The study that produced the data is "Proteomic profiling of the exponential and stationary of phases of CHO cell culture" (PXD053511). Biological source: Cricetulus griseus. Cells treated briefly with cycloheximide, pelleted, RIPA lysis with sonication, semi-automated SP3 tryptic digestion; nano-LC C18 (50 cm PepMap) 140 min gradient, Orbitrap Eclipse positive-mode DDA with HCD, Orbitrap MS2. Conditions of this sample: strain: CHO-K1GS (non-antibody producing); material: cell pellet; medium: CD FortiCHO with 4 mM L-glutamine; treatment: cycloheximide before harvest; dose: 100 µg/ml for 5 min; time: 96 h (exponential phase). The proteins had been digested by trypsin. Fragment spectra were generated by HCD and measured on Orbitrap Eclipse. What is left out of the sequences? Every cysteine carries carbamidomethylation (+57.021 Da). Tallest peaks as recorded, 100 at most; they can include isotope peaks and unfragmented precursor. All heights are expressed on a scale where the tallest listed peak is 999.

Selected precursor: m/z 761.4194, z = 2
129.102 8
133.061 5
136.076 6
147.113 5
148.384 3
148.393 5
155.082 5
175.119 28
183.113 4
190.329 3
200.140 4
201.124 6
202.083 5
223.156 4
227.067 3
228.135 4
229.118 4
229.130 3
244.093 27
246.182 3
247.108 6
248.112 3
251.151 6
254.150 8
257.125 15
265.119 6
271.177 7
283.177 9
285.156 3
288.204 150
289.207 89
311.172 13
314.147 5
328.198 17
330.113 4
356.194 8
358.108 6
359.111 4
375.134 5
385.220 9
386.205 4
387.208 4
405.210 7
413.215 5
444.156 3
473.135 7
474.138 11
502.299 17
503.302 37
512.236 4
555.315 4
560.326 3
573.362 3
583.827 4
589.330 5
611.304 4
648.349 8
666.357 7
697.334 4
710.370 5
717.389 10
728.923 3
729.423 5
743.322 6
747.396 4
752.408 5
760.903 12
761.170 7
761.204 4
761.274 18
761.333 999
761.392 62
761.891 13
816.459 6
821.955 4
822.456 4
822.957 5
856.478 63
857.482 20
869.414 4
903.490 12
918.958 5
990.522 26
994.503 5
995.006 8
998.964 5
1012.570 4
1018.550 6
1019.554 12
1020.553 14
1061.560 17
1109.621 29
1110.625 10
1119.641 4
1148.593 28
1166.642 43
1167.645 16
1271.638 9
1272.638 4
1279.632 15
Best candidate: GAAGVGPGVPGEVEVVK
How sure: confident, 99%
Modifications: none
Elemental formula: C67H112N18O22
Mass error: +2.9 ppm
Matched intensity: 15%
Bond coverage: 8 of 16
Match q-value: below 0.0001
Observed mass: 1520.824 Da
Peak labels: 147.113 -> y1, 246.182 -> y2, 573.362 -> y5, 856.478 -> y8, 1012.570 -> y10, 1109.621 -> y11, 555.315 -> y11 2+, 1166.642 -> y12, 583.827 -> y12 2+, 257.125 -> b4, 356.194 -> b5, 413.215 -> b6, 666.357 -> b9, 129.102 -> y1-H2O, 648.349 -> b9-H2O, 229.130 -> a4, 328.198 -> a5, 385.220 -> a6, 752.408 -> p-H2O 2+, 228.135 -> internal AGV, 254.150 -> internal VGP, 285.156 -> internal AGVG, 311.172 -> internal GVGP, 512.236 -> internal PGEVE, 611.304 -> internal PGEVEV, 857.482 -> y8 M+1, 1110.625 -> y11 M+1, 1167.645 -> y12 M+1
Likely interfering peptide: DQMSASSVQALTER, 2+, precursor 761.86. Ions: 175.119 -> y1, 244.093 -> b2, 375.134 -> b3, 405.210 -> y3, 589.330 -> y5, 717.389 -> y6, 816.459 -> y7, 903.490 -> y8, 990.522 -> y9, 1061.560 -> y10, 1148.593 -> y11, 1279.632 -> y12